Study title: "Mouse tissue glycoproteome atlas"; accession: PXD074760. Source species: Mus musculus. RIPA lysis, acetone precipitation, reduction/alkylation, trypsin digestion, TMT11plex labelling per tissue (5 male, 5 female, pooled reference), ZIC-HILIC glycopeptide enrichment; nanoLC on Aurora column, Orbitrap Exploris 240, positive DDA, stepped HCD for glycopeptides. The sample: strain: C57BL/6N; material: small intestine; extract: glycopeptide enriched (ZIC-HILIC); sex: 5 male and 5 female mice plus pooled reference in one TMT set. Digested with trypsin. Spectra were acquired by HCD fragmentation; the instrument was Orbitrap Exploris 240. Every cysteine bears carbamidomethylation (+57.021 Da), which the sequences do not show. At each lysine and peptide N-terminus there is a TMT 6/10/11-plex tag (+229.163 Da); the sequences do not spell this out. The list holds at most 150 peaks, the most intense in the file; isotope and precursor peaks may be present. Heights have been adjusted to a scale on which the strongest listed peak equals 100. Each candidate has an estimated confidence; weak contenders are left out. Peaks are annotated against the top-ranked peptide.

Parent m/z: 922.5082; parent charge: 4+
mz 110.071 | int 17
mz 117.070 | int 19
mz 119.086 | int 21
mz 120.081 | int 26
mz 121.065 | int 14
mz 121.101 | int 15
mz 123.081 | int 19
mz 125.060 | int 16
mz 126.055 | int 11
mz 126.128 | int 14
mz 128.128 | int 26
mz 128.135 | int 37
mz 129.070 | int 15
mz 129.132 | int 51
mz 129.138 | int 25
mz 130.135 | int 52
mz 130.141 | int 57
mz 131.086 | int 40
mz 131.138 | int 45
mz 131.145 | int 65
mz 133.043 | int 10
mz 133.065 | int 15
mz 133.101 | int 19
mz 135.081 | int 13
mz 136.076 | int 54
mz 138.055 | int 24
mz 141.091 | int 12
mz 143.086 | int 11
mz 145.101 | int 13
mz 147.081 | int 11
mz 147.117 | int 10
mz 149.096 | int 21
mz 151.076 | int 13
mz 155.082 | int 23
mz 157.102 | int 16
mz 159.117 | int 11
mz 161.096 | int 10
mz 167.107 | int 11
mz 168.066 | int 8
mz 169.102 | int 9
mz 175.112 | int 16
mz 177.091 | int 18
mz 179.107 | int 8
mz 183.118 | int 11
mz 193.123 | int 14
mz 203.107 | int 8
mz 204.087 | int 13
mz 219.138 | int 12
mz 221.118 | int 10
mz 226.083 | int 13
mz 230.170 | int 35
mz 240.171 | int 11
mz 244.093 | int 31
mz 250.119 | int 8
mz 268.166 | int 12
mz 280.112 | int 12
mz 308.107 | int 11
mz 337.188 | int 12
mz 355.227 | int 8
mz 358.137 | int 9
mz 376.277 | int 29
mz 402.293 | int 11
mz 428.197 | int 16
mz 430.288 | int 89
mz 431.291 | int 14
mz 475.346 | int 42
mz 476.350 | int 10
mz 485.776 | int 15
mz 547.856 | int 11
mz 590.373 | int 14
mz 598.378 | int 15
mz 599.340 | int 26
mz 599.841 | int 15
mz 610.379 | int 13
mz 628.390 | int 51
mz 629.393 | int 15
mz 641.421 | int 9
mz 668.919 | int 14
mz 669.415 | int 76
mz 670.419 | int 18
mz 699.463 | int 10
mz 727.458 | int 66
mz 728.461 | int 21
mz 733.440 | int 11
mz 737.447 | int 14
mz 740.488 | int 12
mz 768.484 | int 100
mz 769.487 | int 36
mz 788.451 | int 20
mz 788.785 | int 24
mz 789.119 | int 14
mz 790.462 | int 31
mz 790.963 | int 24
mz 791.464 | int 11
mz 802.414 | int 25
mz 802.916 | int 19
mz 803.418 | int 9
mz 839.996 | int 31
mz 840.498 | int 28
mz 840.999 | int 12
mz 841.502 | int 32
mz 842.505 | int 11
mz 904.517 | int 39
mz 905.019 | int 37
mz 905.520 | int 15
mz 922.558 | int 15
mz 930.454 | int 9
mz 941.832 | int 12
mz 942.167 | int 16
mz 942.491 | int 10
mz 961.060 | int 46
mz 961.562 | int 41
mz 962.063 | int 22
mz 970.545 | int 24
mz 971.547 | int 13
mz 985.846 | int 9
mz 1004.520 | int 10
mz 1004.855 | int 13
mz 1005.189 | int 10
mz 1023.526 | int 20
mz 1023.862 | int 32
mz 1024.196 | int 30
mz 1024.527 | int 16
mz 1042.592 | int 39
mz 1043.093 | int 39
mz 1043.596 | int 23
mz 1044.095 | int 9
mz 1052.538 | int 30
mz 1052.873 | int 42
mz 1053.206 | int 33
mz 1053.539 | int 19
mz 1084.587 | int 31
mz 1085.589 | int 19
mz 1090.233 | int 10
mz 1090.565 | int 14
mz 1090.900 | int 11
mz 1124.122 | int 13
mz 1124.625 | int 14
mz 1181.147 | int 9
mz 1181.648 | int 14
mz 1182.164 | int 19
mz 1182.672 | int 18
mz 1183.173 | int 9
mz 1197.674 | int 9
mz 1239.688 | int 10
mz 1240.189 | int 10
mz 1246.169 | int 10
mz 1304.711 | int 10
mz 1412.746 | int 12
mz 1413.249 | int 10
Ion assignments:
  120.08 imm(F)
  126.13 tag reporter
  128.13 tag reporter
  128.14 tag reporter
  129.13 tag reporter
  129.14 tag reporter
  130.14 tag reporter
  130.14 tag reporter
  131.14 tag reporter
  131.15 tag reporter
  136.08 imm(Y)
  230.17 tag ion
  358.14 NEN internal
  376.28 y_1
  402.29 a_2
  430.29 b_2
  431.29 b_2+i
  475.35 y_2
  476.35 y_2+i
  547.86 y_5^2
  590.37 y_3
  610.38 b_4-H2O
  628.39 b_4
  629.39 b_4+i
  668.92 y_7^2
  699.46 a_5
  727.46 b_5
  728.46 b_5+i
  733.44 y_8^2
  737.45 y_4
  790.46 y_9^2
  790.96 y_9^2+i
  791.46 y_9^2+2i
  840.00 y_10^2
  840.50 y_10^2+i
  841.00 y_10^2+2i
  841.50 b_6
  842.51 b_6+i
  904.52 y_11^2
  905.02 y_11^2+i
  905.52 y_11^2+2i
  961.06 y_12^2
  961.56 y_12^2+i
  962.06 y_12^2+2i
  970.55 b_7
  971.55 b_7+i
  1042.59 y_13^2
  1043.09 y_13^2+i
  1043.60 y_13^2+2i
  1044.10 y_13^2+3i
  1084.59 b_8
  1085.59 b_8+i
  1124.12 y_14^2
  1124.63 y_14^2+i
  1181.15 y_15^2
  1181.65 y_15^2+i
  1197.67 b_9
Candidates, best first:
#1 SIPTVNENLENYYLEVNELEKFDVK, high
PTMs: only the fixed ones
Chemical formula: C159[13C]12H267N34[15N]3O52
Theoretical neutral mass: 3685.9699 Da
Mass error: +9.1 ppm
Matched intensity: 50%
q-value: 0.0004
Protein: Lumican (Lum, P51885)
Observed mass: 3686.004 Da
Order not fixed by the main ion series: S1-I2, P3-T4, L19-E20